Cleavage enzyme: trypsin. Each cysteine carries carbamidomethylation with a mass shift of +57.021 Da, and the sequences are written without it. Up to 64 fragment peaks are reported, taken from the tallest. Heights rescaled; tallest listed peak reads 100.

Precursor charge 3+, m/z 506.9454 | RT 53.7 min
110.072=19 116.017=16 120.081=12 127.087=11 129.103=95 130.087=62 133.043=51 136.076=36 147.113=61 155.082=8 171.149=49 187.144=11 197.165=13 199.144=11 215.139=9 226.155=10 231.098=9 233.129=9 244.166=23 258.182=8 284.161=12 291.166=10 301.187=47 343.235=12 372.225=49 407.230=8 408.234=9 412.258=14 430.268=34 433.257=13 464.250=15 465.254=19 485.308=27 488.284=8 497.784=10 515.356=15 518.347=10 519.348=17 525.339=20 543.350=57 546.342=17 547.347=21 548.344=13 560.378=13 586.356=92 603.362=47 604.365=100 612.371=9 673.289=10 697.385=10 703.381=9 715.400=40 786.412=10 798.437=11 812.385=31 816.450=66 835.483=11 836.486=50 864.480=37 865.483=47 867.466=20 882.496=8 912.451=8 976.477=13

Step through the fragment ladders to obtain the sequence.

The precursor, m/z 506.9454 with charge state 3+, has neutral mass 1517.814 Da.

Stepping through the y ions from the C-terminus, beginning from water plus a proton (19.018):
y1 147.113: +128.095 = K
y2 244.166: +97.053 = P
y3 301.187: +57.021 = G
y4 372.225: +71.038 = A
y5 485.308: +113.083 = L/I
y6 586.356: +101.048 = T
y7 715.400: +129.044 = E
y8 816.450: +101.050 = T
y9 976.477: +160.027 = C(+57.02)
Interval from the last y ion to the full peptide (MH+): 542.34 = a gap, left open

Starting from a proton (1.007), the b series reads from the N-terminus:
b 343.235: +342.228 = a gap, left open
b 430.268: +87.033 = S
b 543.350: +113.082 = L/I
b 703.381: +160.031 = C(+57.02)

Together the steps give [342.228]SLCTETLAGPK, with each open stretch written as its mass. Read L as L or I.

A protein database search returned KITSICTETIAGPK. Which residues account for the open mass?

342.228 Da is KIT, whose residues add up to 342.227.
The peptide's calculated mass is 1517.812 Da.

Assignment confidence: 0.99
Annotation: 147.11 y1 +K | 244.17 y2 +P | 301.19 y3 +G | 372.23 y4 +A | 485.31 y5 +I | 586.36 y6 +T | 715.40 y7 +E | 816.45 y8 +T | 976.48 y9 +C | 464.25 y13 3+ | 343.24 b3 +KIT | 430.27 b4 +S | 543.35 b5 +I | 703.38 b6 +C | 129.10 y1-H2O | 130.09 y1-NH3 | 226.16 y2-H2O | 284.16 y3-NH3 | 697.39 y7-H2O | 798.44 y8-H2O | 412.26 b4-H2O | 525.34 b5-H2O | 786.41 b7-H2O | 515.36 a5 | 127.09 internal-GP-CO | 155.08 internal-GP | 187.14 internal-IT-CO | 215.14 internal-IT | 231.10 internal-TE | 133.04 imm. C(cam)